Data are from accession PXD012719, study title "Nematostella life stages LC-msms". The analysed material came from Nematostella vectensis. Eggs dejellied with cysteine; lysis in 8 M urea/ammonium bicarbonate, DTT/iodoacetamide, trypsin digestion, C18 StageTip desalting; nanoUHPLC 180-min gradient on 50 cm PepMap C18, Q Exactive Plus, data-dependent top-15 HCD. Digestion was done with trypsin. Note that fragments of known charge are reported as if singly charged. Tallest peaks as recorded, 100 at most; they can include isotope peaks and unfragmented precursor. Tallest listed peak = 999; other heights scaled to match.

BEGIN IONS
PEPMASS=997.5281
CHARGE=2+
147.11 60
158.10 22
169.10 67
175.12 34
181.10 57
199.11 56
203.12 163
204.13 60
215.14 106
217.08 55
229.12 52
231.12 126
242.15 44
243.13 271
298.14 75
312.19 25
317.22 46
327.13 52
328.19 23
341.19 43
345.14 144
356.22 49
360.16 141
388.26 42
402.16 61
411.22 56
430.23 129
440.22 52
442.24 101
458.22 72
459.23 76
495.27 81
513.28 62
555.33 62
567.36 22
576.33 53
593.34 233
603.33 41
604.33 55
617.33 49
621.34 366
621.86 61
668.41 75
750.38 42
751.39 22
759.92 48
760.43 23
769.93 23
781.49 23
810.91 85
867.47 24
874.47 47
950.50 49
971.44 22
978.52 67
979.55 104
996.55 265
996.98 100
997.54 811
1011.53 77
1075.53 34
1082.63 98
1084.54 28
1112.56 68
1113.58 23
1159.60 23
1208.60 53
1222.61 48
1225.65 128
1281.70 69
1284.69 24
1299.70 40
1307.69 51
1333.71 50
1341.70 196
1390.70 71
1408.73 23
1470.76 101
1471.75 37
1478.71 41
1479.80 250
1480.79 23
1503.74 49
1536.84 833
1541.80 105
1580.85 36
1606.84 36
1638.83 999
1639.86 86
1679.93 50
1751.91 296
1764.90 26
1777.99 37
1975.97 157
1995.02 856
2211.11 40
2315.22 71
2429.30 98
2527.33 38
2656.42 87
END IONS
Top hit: IELPAEGSDSDVIIITGHK
Confidence in the match: high
Molecular formula: C87H144N22O31
Error: +2.4 ppm
Share of listed intensity explained: 28%
Protein match: K Homology domain-containing protein (NEMVEDRAFT_v1g211503, A7SFJ6)
Species: Nematostella vectensis
Order not fixed by the main ion series: I1-E2, S8-D9, S10-V12, G17-H18
Peaks accounted for: y1 147.11, a2 215.14, b2 243.13, internal PAE 298.14, internal DVI 328.19, y3 341.19, internal AEGS 345.14, b3 356.22, internal ELPA 411.22, y4 442.24, y5 555.33, y6 668.41, y7 781.49, y16-H2O^2 810.91, y17-H2O^2 867.47, y10 1082.63, y12 1284.69, y13 1341.70, y14 1470.76, y14 iso1 1471.75, y15 1541.80, y16 1638.83, y17 1751.91